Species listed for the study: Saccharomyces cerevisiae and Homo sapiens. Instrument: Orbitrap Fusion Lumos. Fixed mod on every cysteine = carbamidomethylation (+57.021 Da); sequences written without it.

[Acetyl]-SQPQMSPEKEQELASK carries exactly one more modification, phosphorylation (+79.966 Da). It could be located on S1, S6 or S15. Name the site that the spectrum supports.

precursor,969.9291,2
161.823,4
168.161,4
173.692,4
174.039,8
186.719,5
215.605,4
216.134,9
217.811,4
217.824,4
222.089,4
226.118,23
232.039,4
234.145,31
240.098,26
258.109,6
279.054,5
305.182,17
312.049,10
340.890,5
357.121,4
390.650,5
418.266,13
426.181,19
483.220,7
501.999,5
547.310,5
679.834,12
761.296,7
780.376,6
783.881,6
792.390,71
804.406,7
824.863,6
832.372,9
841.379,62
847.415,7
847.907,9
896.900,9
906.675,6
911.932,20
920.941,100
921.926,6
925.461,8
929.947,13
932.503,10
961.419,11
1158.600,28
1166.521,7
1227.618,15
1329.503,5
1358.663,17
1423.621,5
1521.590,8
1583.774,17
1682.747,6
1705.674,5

S6 accounts for b2 at 258.109, b4 at 483.220 and y14(2+) at 841.379, which S1 cannot do. Evidence: y2 at 234.145, y3 at 305.182 and y10 at 1158.600. Fits S6. Does not fit S15. S6 is the site: [Acetyl]-SQPQMS[Phospho]PEKEQELASK.

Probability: 99%
Marked peaks:
  234.15 y2 +SK
  305.18 y3 +A
  418.27 y4 +L
  547.31 y5 +E
  804.41 y7 +EQ
  932.50 y8 +K
  1158.60 y10 +PE
  841.38 y14(2+)
  258.11 b2 +[Acetyl]-SQ
  483.22 b4 +PQ
  1521.59 b12
  761.30 b12(2+)
  216.13 y2-H2O
  1227.62 y11-H3PO4
  1358.66 y12-H3PO4
  679.83 y12-H3PO4(2+)
  1583.77 y14-H3PO4
  792.39 y14-H3PO4(2+)
  832.37 y14-H2O(2+)
  240.10 b2-H2O
  1166.52 b10-H3PO4
  1423.62 b12-H3PO4
  920.94 parent-H3PO4(2+)
  961.42 parent-NH3(2+)
  226.12 QP internal